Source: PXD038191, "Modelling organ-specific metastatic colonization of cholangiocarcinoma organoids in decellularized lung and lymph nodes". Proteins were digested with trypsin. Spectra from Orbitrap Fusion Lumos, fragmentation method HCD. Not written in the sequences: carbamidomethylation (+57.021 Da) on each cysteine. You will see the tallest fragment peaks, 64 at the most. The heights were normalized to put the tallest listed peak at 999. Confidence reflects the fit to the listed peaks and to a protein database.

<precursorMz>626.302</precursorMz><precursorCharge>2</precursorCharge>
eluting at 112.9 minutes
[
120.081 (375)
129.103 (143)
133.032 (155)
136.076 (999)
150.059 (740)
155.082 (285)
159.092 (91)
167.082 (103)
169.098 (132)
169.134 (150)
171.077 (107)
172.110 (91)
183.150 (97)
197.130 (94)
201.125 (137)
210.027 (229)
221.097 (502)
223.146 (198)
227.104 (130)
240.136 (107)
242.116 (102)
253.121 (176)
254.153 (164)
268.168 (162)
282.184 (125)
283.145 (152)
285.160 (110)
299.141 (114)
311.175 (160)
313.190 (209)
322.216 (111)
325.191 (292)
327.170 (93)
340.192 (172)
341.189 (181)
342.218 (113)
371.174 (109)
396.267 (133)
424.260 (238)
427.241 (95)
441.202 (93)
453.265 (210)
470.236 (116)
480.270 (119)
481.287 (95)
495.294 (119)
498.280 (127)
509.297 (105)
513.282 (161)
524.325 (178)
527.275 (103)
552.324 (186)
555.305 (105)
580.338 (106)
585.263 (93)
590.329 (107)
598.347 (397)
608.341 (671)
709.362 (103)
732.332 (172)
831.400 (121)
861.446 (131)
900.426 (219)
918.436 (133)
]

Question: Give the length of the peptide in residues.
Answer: 12 amino acid residues.

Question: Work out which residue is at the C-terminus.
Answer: Methionine [M].

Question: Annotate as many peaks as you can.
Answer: y_1 = 150.059, y_2 = 221.097, b_3 = 242.116, b_4 = 341.189, b_5 = 470.236, b_6 = 585.263, b_7 = 732.332, b_8 = 831.400, b_9 = 918.436, b_9-H2O = 900.426, a_4 = 313.190, int GPV = 254.153, int PVED = 441.202, Imm-F = 120.081

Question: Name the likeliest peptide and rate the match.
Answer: SGPVEDFVSLAM, probability 99%

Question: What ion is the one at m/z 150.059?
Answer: That peak, m/z 150.059, is y_1: the last residue (M), charge 1+.

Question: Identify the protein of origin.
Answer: Basement membrane-specific heparan sulfate proteoglycan core protein (HSPG2, P98160), residues 3973 to 3984.

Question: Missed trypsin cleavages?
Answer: No.